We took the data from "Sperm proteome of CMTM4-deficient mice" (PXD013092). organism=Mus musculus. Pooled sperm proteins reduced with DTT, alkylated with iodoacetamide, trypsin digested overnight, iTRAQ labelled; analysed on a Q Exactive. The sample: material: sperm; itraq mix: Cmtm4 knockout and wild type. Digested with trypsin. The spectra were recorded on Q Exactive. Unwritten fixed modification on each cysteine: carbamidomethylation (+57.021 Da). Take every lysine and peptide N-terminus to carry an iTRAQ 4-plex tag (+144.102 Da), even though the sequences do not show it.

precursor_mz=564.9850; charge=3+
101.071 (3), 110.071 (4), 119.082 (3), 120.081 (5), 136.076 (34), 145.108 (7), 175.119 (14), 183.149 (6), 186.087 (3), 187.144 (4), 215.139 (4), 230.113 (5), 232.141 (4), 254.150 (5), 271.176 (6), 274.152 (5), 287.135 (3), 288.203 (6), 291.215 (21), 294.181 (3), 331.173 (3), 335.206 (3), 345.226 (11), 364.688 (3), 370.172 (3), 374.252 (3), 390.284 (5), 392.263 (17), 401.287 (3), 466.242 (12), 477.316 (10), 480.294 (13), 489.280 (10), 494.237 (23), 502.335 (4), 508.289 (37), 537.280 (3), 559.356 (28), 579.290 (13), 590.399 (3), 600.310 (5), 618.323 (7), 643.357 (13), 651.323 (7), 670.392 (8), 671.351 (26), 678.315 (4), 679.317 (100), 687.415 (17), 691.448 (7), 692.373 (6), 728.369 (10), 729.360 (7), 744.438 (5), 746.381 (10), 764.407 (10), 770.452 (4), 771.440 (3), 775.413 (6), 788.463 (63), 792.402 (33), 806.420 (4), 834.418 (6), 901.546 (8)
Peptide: EGYANLITQGTILR
P(correct): 99%
PTMs: only the fixed ones | Elemental formula: C72[13C]3H125N20[15N]O23 | Calculated mass: 1691.9328 Da | Precursor error: +0.2 ppm
Fragment annotation:
Q immonium: 101.071
Y immonium: 136.076
whole tag: 145.108
y1: 175.119
internal-AN: 186.087
internal-IT-CO: 187.144
internal-IT: 215.139
internal-TQ: 230.113
y2-NH3: 271.176
b1: 274.152
internal-TQG: 287.135
y2: 288.203
b2: 331.173
y6-H2O(2+): 335.206
y3: 401.287
a3: 466.242
b3: 494.237
y4: 502.335
y5: 559.356
a5: 651.323
y6-NH3: 670.392
b5: 679.317
y6: 687.415
a6: 764.407
y7-H2O: 770.452
y7-NH3: 771.440
y7: 788.463
b6: 792.402
y8: 901.546